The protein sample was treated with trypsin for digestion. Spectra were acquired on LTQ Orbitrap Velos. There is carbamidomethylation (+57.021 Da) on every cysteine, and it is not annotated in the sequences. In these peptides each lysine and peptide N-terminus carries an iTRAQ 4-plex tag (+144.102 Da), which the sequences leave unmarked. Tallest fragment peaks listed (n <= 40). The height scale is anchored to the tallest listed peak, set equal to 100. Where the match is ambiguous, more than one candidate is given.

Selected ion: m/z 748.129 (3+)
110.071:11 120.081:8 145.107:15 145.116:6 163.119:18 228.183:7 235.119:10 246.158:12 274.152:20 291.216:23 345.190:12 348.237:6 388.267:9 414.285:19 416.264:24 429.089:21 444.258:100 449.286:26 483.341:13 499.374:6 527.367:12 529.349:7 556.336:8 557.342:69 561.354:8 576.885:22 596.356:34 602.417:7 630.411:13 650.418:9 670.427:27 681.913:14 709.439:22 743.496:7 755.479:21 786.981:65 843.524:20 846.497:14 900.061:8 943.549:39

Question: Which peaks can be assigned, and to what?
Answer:
| m/z | ion |
|---|---|
| 110.071 | H immonium |
| 120.081 | F immonium |
| 235.119 | internal PH |
| 246.158 | a1 |
| 274.152 | b1 |
| 291.216 | y1 |
| 345.190 | b2 |
| 348.237 | y2 |
| 416.264 | a3 |
| 444.258 | b3 |
| 449.286 | y3 |
| 483.341 | internal PIK |
| 529.349 | a4 |
| 557.342 | b4 |
| 576.885 | b8^2 |
| 596.356 | y4 |
| 630.411 | internal PIKF |
| 650.418 | b9^2 |
| 670.427 | b5 |
| 681.913 | y9^2 |
| 709.439 | y5 |
| 786.981 | y11^2 |
| 843.524 | y12^2 |
| 846.497 | y6 |
| 900.061 | y13^2 |
| 943.549 | y7 |

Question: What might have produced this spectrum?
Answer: {"EAVILPIKFPHLFTGK": "almost certain, 99%"}

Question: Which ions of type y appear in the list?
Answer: y1, y2, y3, y4, y5, y6, y7, y9, y11, y12 and y13.